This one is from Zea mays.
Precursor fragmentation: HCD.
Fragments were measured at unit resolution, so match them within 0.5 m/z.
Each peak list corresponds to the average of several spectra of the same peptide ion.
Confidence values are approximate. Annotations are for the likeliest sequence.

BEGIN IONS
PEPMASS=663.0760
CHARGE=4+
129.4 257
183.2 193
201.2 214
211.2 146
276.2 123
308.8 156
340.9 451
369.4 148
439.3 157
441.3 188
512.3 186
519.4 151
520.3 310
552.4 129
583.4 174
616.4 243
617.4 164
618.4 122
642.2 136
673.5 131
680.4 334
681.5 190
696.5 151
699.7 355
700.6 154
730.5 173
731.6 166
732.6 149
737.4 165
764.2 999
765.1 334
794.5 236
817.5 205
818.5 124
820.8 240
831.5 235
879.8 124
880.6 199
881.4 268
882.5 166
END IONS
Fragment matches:
y3+ +M[+15.9949]M[+15.9949]K	441.3
y4+ +A	512.3
y5+ +A	583.4
y6+ +P	680.4
y6++	340.9
y7+ +G	737.4
y7++	369.4
y8+ +G	794.5
y9+ +S	881.4
b2+ +M[+15.9949]K	276.2
b4+ +ED	520.3
b7+ +PTL	831.5
b11++	642.2
b12++ +D	699.7
b13++ +E	764.2
b14++ +I	820.8
y6+ iso1	681.5
y9+ iso1	882.5
Best candidate: M[+15.9949]KEDPTLKPILDEIESGGPAAM[+15.9949]M[+15.9949]K (confidence 99%)
Mods: oxidation on M1, oxidation on M22 and oxidation on M23 | Formula: C112H189N27O40S3 | Share of listed intensity explained: 56% | Backbone bonds with an ion: 14 of 23